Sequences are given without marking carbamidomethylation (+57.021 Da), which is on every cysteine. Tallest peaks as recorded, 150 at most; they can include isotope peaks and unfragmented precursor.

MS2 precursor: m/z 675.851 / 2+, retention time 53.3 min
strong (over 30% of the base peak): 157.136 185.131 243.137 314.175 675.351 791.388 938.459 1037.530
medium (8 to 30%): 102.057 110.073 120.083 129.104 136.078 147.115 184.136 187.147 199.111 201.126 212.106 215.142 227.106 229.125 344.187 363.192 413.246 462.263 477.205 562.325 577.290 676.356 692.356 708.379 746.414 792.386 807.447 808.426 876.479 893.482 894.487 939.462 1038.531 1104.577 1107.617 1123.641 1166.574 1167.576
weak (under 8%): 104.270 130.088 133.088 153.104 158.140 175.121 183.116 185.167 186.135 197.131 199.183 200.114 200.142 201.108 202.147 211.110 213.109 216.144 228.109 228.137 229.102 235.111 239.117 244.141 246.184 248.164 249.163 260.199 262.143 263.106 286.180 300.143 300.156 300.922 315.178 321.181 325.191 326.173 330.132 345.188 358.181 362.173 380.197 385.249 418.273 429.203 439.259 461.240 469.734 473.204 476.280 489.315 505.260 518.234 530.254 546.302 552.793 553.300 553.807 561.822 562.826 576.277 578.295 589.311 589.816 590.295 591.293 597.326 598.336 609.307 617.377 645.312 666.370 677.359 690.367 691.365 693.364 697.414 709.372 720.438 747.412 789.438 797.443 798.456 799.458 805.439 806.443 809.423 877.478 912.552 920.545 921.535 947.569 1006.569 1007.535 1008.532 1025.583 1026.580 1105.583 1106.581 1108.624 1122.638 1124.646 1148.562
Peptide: ALEVFDVDVTDK - confident
Mods: none
Formula: C60H95N13O22
Share of listed intensity explained: 49%
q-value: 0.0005
Order not fixed by the main ion series: A1-L2, D6-V7
Annotation: 157.136 a2, 185.131 b2, 938.459 y8, 314.175 b3, 1037.530 y9, 791.388 y7, 939.462 y8 13C, 1166.574 y10, 363.192 y3, 577.290 y5, 201.126 int VT, 120.083 imm(F), 147.115 y1, 462.263 y4, 1038.531 y9 13C, 129.104 y1-18, 102.057 imm(E), 1167.576 y10 13C, 413.246 b4, 477.205 int FDVD, 792.386 y7 13C, 183.116 int VT-18, 263.106 int FD, 315.178 b3 13C, 186.135 b2 13C, 385.249 a4, 1148.562 y10-18, 130.088 y1-17, 262.143 y2, 362.173 int VFD, 158.140 a2 13C, 469.734 y8(2+), 429.203 int DVDV, 330.132 int DVD, 235.111 int FD-28, 578.295 y5 13C, 286.180 a3
Further peaks fit a co-eluting peptide: EIHQTVVLPMALSESEIK, 3+, precursor 675.37. Ions: 243.137 b2, 260.199 y2, 380.197 b3, 476.280 y4, 609.307 b5, 692.356 y6, 708.379 b6, 805.439 y7, 807.447 b7, 876.479 y8, 1104.577 y10

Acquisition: Sample details: material: bacterial cells; medium: meat simulation medium; time: exponential growth phase. The protein sample was treated with trypsin for digestion. Spectra from Q Exactive HF-X, fragmentation method HCD.